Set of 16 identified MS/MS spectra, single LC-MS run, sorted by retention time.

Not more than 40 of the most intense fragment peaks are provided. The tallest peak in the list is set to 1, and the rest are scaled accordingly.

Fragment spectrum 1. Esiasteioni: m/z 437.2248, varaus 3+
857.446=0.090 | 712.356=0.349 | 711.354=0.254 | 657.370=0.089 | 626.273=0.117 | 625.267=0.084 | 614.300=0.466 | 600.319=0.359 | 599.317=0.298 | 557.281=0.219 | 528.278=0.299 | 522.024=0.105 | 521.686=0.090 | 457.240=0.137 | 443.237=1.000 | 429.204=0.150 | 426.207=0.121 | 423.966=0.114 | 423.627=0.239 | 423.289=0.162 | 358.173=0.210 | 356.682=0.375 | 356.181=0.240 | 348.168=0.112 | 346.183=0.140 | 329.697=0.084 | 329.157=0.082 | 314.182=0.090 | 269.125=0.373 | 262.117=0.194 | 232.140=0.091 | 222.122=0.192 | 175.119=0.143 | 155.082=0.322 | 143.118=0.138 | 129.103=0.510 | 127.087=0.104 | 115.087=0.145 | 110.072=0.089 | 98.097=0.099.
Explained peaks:
mz,ion
175.119,y1+
232.140,y2+
346.183,y3+
443.237,y4+
222.122,y4++
557.281,y5+
614.300,y6+
711.354,y7+
356.181,y7++
358.173,b4+
457.240,b5+
528.278,b6+
599.317,b7+
329.157,y3-NH3+
426.207,y4-NH3+
127.087,internal PG-CO
155.082,internal PG
269.125,internal PGN
Sequence: GGKDVAAPGNPNGR, 99%
Mods: none
Molecular formula: C53H88N20O19
Share of listed intensity explained: 55%
Backbone bonds with an ion: 10 of 13
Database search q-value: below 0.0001

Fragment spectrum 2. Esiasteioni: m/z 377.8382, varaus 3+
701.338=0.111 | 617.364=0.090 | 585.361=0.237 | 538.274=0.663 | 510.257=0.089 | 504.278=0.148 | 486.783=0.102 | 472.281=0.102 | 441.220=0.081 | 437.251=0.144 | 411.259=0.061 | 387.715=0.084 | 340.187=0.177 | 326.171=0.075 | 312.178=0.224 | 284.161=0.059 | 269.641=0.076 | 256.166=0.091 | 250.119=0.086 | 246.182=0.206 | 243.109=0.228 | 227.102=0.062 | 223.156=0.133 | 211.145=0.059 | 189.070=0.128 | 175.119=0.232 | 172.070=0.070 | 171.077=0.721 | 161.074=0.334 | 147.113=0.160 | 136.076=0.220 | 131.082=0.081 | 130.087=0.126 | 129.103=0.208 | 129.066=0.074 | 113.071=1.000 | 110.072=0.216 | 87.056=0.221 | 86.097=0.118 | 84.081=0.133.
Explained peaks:
mz,ion
175.119,y1+
312.178,y2+
441.220,y3+
538.274,y4+
269.641,y4++
701.338,y5+
189.070,b2+
161.074,a2+
243.109,internal AGN
87.056,imm(N)
110.072,imm(H)
136.076,imm(Y)
Sequence: GMAGNYPEHR, 99%
Mods: none
Molecular formula: C47H70N16O15S
Share of listed intensity explained: 37%
Backbone bonds with an ion: 6 of 9
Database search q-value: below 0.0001

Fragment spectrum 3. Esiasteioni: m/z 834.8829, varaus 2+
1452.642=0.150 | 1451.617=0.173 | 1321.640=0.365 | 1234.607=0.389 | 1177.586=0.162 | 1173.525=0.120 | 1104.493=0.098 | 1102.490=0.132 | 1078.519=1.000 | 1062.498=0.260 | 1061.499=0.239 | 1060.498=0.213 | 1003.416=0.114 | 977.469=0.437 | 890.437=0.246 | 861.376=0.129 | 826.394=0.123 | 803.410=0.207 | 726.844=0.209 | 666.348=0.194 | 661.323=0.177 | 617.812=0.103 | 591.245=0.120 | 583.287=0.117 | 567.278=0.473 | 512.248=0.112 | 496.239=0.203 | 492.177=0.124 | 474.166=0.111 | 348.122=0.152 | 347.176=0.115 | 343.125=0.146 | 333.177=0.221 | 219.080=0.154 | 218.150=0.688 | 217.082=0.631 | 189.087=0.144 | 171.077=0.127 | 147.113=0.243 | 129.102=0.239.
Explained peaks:
mz,ion
147.113,y1+
218.150,y2+
333.177,y3+
496.239,y4+
567.278,y5+
666.348,y6+
803.410,y7+
1003.416,b10+
1102.490,b11+
1173.525,b12+
1451.617,b14+
129.102,y1-H2O+
Sequence: SDM[Oxidation]AGVTSTHVAYDAK, 90%
Mods: oxidation on M3
Molecular formula: C69H109N19O27S
Share of listed intensity explained: 32%
Backbone bonds with an ion: 7 of 15
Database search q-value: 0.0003

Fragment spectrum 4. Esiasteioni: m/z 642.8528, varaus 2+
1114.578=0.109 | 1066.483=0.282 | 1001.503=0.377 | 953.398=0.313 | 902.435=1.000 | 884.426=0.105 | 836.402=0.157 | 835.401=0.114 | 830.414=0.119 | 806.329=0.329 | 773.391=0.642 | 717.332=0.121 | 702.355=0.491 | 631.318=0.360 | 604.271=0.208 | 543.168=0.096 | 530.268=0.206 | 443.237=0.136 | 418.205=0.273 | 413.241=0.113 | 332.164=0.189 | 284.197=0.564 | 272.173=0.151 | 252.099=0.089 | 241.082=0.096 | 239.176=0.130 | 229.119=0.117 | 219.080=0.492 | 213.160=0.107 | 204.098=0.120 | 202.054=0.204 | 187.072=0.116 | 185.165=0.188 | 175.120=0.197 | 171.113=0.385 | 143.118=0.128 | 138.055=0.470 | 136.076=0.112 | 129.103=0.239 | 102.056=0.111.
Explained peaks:
mz,ion
175.120,y1+
272.173,y2+
443.237,y4+
530.268,y5+
631.318,y6+
702.355,y7+
773.391,y8+
902.435,y9+
1001.503,y10+
1114.578,y11+
171.113,b2+
284.197,b3+
884.426,y9-H2O+
143.118,a2+
185.165,internal LV-CO
213.160,internal LV
229.119,internal VE
413.241,internal ALVE
102.056,imm(E)
Sequence: VALVEAATSGNPR, 99%
Mods: none
Molecular formula: C54H93N17O19
Share of listed intensity explained: 56%
Backbone bonds with an ion: 10 of 12
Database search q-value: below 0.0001

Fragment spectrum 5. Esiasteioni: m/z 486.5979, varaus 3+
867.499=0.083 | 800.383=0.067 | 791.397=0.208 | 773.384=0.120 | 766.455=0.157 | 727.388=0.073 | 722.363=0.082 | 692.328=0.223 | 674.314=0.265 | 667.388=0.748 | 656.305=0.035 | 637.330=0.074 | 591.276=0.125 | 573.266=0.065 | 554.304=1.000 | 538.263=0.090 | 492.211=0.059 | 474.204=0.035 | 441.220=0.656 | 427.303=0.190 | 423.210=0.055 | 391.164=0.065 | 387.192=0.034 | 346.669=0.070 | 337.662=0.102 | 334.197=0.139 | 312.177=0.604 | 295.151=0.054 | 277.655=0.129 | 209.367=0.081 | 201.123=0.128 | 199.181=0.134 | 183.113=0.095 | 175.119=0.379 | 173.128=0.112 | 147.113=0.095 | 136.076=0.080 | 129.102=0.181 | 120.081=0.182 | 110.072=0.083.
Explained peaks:
mz,ion
175.119,y1+
312.177,y2+
441.220,y3+
554.304,y4+
277.655,y4++
667.388,y5+
334.197,y5++
766.455,y6+
867.499,y7+
391.164,b3+
492.211,b4+
591.276,b5+
692.328,b6+
346.669,b6++
791.397,b7+
295.151,y2-NH3+
423.210,y3-H2O+
474.204,b4-H2O+
573.266,b5-H2O+
674.314,b6-H2O+
337.662,b6-H2O++
773.384,b7-H2O+
387.192,b7-H2O++
173.128,internal TV-CO
183.113,internal TV-H2O
201.123,internal TV
110.072,imm(H)
Sequence: M[Oxidation]DKTVTVLIEHR, 99%
Mods: oxidation on M1
Molecular formula: C62H108N18O20S
Share of listed intensity explained: 81%
Backbone bonds with an ion: 9 of 11
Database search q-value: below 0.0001

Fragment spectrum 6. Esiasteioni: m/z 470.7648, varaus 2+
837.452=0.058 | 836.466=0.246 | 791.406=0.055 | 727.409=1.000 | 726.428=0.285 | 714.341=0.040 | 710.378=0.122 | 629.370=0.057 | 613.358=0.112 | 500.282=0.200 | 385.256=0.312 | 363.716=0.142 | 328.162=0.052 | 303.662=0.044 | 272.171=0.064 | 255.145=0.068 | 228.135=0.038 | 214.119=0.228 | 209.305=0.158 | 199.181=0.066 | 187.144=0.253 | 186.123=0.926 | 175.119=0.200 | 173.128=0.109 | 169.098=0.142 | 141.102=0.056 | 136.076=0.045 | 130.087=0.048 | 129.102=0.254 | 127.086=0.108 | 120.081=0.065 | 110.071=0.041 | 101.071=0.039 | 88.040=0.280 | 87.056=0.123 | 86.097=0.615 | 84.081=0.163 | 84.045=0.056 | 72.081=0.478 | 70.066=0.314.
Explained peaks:
mz,ion
175.119,y1+
272.171,y2+
385.256,y3+
500.282,y4+
727.409,y6+
214.119,b2+
328.162,b3+
255.145,y2-NH3+
710.378,y6-NH3+
87.056,a1+
186.123,a2+
228.135,internal NL
70.066,imm(P)
72.081,imm(V)
86.097,imm(L/I)
88.040,imm(D)
Sequence: NVNLDLPR, 99%
Mods: none
Molecular formula: C40H69N13O13
Share of listed intensity explained: 66%
Backbone bonds with an ion: 6 of 7
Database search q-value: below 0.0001

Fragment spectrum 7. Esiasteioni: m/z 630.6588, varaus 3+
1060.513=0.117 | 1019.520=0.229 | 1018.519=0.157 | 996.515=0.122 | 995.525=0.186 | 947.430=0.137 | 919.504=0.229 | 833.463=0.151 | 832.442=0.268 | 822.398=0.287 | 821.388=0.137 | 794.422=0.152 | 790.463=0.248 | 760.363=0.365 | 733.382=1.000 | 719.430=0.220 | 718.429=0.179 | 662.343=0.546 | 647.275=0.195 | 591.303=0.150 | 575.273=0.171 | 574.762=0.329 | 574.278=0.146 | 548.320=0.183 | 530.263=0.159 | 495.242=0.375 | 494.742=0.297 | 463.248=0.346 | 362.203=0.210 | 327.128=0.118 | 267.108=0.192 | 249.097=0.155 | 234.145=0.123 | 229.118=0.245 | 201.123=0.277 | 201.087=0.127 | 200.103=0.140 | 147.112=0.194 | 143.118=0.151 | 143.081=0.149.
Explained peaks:
mz,ion
147.112,y1+
234.145,y2+
647.275,b5+
760.363,b6+
494.742,b8++
530.263,b9++
Sequence: M[Oxidation]NKQELIDAVAADAGLSK, 90%
Mods: oxidation on M1
Molecular formula: C79H136N22O29S
Share of listed intensity explained: 15%
Backbone bonds with an ion: 6 of 17
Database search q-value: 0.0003

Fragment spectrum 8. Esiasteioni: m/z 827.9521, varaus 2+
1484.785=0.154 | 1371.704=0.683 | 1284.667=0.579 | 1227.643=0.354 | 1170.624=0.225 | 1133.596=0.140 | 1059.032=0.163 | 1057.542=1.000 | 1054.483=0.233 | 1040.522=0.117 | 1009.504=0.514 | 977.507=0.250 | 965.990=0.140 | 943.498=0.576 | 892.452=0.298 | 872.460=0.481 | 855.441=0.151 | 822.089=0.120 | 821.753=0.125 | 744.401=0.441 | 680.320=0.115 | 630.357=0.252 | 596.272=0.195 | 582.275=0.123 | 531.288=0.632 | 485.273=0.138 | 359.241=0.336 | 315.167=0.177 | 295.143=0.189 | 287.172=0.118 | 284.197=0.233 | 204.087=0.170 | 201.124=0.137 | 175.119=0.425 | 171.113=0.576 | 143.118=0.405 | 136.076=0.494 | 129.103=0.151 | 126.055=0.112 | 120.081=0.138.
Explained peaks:
mz,ion
175.119,y1+
359.241,y3+
531.288,y5+
630.357,y6+
744.401,y7+
872.460,y8+
943.498,y9+
1057.542,y10+
1170.624,y11+
1227.643,y12+
1284.667,y13+
1371.704,y14+
1484.785,y15+
171.113,b2+
284.197,b3+
485.273,b6+
855.441,y8-NH3+
1040.522,y10-NH3+
143.118,a2+
201.124,internal LS
315.167,internal LSGG
Sequence: AVLSGGLNAQNVGDAIR, 99%
Mods: none
Molecular formula: C69H119N23O24
Share of listed intensity explained: 68%
Backbone bonds with an ion: 13 of 16
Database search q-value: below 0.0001

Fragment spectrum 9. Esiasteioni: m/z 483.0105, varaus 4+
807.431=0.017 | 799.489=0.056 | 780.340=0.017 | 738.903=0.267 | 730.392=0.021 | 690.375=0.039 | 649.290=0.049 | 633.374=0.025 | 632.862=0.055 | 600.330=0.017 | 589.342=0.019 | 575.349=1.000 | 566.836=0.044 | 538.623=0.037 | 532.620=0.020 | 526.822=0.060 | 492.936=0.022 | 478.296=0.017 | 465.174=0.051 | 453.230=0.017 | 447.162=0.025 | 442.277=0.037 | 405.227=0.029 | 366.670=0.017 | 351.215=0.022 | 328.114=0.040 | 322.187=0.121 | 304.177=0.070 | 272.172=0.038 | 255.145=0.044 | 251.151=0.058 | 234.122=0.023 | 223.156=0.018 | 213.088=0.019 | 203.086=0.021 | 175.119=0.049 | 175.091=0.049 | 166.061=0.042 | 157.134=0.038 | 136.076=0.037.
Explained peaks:
mz,ion
175.119,y1+
272.172,y2+
442.277,y4+
589.342,y5+
799.489,y7+
478.296,y8++
526.822,y9++
575.349,y10++
632.862,y11++
690.375,y12++
738.903,y13++
492.936,y13+++
807.431,y14++
538.623,y14+++
203.086,b2+
453.230,b4+
780.340,b7+
255.145,y2-NH3+
566.836,y10-NH3++
730.392,y13-NH3++
175.091,a2+
213.088,internal PD
223.156,internal IH-CO
251.151,internal IH
322.187,internal AIH
328.114,internal PDD
351.215,internal PPR
465.174,internal HPDD
Sequence: MAIHPDDPPRPIFGLPR, 99%
Mods: none
Molecular formula: C88H137N25O22S
Share of listed intensity explained: 85%
Backbone bonds with an ion: 13 of 16
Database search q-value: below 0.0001

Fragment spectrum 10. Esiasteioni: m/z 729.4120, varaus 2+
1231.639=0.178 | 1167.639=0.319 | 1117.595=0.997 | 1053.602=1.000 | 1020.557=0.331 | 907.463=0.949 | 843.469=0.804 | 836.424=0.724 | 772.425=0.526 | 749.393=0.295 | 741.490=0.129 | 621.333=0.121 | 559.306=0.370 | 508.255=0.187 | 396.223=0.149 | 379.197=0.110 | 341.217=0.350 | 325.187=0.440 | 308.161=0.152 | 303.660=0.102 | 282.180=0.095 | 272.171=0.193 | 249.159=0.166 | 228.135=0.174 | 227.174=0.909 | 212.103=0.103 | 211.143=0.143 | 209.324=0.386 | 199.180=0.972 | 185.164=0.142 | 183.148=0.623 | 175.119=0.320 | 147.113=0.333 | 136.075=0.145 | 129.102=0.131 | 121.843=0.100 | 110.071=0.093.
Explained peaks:
mz,ion
175.119,y1+
508.255,y4+
621.333,y5+
749.393,y6+
836.424,y7+
907.463,y8+
1020.557,y9+
1117.595,y10+
559.306,y10++
1231.639,y11+
227.174,b2+
341.217,b3+
772.425,y7-CH4SO+
843.469,y8-CH4SO+
1053.602,y10-CH4SO+
1167.639,y11-CH4SO+
199.180,a2+
183.148,internal PI-CO
211.143,internal PI
212.103,internal NP
228.135,internal LN
282.180,internal PIA
325.187,internal LNP
396.223,internal NPIA
Sequence: LLNPIASQLSVM[Oxidation]R, 99%
Mods: oxidation on M12
Molecular formula: C63H112N18O19S
Share of listed intensity explained: 84%
Backbone bonds with an ion: 9 of 12
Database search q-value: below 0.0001

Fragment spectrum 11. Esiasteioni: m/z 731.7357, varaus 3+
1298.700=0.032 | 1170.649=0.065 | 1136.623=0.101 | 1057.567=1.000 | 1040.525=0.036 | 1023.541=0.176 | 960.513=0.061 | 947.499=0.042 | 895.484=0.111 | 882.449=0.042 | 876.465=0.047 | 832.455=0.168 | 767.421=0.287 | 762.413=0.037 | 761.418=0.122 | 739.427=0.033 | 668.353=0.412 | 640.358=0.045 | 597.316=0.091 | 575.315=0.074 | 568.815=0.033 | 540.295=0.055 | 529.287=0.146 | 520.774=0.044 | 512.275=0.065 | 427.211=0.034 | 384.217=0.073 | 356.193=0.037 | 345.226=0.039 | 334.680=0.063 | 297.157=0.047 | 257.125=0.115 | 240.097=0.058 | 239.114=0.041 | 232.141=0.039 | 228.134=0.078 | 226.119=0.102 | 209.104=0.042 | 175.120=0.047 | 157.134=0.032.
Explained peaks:
mz,ion
175.120,y1+
232.141,y2+
345.226,y3+
575.315,y5+
761.418,y7+
832.455,y8+
960.513,y9+
1057.567,y10+
529.287,y10++
1170.649,y11+
1298.700,y12+
209.104,b2+
427.211,b4+
540.295,b5+
597.316,b6+
668.353,b7+
334.680,b7++
767.421,b8+
384.217,b8++
895.484,b9+
1023.541,b10+
512.275,b10++
1136.623,b11+
568.815,b11++
520.774,y10-NH3++
640.358,a7+
739.427,a8+
226.119,internal PQ
228.134,internal VQ
257.125,internal QQ
297.157,internal PQA
356.193,internal VQQ
Sequence: HAAFLGAVQQLPQASVTELGR, 99%
Mods: none
Molecular formula: C97H157N29O29
Share of listed intensity explained: 92%
Backbone bonds with an ion: 16 of 20
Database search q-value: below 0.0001

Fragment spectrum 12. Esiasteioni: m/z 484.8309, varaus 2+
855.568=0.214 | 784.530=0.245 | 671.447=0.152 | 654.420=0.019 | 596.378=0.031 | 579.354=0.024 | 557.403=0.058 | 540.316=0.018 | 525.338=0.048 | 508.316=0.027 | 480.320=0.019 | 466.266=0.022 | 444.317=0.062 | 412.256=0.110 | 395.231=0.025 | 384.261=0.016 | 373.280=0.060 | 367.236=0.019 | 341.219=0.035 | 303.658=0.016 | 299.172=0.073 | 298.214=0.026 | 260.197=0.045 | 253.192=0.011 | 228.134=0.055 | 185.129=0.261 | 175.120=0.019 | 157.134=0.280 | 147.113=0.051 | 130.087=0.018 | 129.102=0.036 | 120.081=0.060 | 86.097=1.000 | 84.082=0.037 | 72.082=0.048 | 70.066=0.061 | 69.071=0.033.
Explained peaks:
mz,ion
147.113,y1+
260.197,y2+
373.280,y3+
444.317,y4+
557.403,y5+
671.447,y6+
784.530,y7+
855.568,y8+
185.129,b2+
298.214,b3+
412.256,b4+
525.338,b5+
596.378,b6+
129.102,y1-H2O+
130.087,y1-NH3+
654.420,y6-NH3+
395.231,b4-NH3+
508.316,b5-NH3+
579.354,b6-NH3+
157.134,a2+
384.261,a4+
228.134,internal LN
299.172,internal ALN
341.219,internal LNL
84.082,imm(K-NH3)
86.097,imm(L/I)
Sequence: IALNLALLK, 99%
Mods: none
Molecular formula: C46H85N11O11
Share of listed intensity explained: 90%
Backbone bonds with an ion: 8 of 8
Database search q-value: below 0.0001

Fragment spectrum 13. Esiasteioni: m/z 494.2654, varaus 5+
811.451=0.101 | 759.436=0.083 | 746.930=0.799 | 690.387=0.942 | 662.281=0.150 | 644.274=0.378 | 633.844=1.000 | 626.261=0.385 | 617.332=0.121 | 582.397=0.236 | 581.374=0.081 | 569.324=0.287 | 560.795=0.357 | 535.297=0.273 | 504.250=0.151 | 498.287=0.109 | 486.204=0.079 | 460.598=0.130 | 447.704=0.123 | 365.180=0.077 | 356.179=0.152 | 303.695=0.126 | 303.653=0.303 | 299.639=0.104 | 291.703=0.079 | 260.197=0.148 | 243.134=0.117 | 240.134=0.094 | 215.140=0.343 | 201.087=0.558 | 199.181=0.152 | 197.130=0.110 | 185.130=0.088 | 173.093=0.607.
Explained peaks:
mz,ion
260.197,y2+
581.374,y5+
569.324,y10++
633.844,y11++
690.387,y12++
460.598,y12+++
746.930,y13++
498.287,y13+++
811.451,y14++
662.281,b6+
240.134,b2-H2O+
486.204,b4-H2O+
644.274,b6-H2O+
173.093,internal AE-CO
185.130,internal LA
197.130,internal TL-H2O
201.087,internal AE
215.140,internal TL
243.134,internal EL
Sequence: EKMDGTLAELLEERDGVAHLLK, 90%
Mods: none
Molecular formula: C106H179N29O36S
Share of listed intensity explained: 69%
Backbone bonds with an ion: 8 of 21
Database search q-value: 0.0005

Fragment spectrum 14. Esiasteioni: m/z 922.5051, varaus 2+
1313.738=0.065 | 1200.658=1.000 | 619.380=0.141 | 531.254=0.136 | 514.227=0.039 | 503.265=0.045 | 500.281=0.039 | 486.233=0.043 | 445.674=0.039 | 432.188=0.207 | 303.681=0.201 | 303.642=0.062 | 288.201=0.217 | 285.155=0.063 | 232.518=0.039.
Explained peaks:
mz,ion
288.201,y2+
500.281,y4+
1200.658,y10+
1313.738,y11+
285.155,b3+
432.188,b4+
531.254,b5+
514.227,b5-NH3+
503.265,a5+
Sequence: NGLM[Oxidation]VIPLFETIPDLR, 90%
Mods: oxidation on M4
Molecular formula: C84H138N20O24S
Share of listed intensity explained: 78%
Backbone bonds with an ion: 6 of 15
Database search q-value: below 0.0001

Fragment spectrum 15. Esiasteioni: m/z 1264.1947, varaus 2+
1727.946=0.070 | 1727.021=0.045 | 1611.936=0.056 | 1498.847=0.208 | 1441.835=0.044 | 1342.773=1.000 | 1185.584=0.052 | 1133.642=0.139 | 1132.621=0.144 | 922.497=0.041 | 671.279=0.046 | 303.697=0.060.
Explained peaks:
mz,ion
922.497,y8+
1132.621,y10+
1342.773,y12+
1441.835,y13+
1498.847,y14+
1611.936,y15+
1185.584,b11+
671.279,b6-NH3+
Sequence: WTSQNALDLGVPLPLITESVFAR, 90%
Mods: none
Molecular formula: C116H183N29O34
Share of listed intensity explained: 84%
Backbone bonds with an ion: 6 of 22
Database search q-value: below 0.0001

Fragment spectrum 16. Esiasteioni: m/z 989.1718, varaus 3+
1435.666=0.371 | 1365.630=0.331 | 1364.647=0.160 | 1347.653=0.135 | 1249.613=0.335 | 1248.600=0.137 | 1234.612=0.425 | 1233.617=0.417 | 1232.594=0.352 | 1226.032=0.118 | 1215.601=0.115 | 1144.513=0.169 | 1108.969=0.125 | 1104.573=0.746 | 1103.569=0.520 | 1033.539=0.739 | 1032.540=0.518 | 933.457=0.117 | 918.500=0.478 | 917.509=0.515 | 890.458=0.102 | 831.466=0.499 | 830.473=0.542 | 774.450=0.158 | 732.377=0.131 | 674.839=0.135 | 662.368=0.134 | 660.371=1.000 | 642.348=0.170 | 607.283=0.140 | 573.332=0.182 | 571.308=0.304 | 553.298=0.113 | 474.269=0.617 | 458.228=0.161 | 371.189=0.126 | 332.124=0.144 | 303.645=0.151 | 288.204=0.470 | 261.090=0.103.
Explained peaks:
mz,ion
288.204,y2+
474.269,y4+
573.332,y5+
660.371,y6+
830.473,y8+
917.509,y9+
1032.540,y10+
1103.569,y11+
371.189,b4+
1232.594,b12+
642.348,y6-H2O+
1215.601,b12-NH3+
Sequence: AALDAIAYQSLDVLAAM[Oxidation]EADSGISVGELR, 90%
Mods: oxidation on M17
Molecular formula: C127H209N33O46S
Share of listed intensity explained: 42%
Backbone bonds with an ion: 10 of 28
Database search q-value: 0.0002

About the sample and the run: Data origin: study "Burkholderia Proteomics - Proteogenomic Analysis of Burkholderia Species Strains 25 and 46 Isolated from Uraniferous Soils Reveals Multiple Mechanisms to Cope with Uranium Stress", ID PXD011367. Organism of origin: Burkholderia sp. H5.7(2011). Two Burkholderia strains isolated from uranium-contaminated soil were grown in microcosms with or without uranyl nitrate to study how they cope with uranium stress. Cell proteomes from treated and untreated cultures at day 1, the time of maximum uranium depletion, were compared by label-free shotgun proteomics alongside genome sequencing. Conditions of this sample: strain: SRS-46; genome: SAMN08567954; material: cells; treatment: untreated (no uranium); dose: 0 µM uranium; time: 1 day; medium: 4 M medium with 0.04% yeast extract. Digestion: trypsin. The data come from Q Exactive.